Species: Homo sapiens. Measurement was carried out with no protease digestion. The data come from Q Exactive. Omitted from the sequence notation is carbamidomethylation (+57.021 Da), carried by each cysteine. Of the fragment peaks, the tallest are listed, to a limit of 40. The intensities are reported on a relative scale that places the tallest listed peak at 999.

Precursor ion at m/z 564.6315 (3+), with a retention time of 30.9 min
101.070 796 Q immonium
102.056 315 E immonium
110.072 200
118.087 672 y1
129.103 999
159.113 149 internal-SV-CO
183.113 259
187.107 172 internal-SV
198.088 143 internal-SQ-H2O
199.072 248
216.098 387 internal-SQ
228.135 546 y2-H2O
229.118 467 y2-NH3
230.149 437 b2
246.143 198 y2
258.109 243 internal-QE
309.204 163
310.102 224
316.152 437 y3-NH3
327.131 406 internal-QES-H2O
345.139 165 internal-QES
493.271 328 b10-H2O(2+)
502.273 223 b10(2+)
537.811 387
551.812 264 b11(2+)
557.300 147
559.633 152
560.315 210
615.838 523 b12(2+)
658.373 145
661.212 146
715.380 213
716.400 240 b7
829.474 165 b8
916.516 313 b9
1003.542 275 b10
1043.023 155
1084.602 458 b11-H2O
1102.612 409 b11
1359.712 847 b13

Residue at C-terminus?
V, that is, valine.

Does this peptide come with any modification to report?
Negative.

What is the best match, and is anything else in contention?
TKTAKDALSSVQESQV - very strong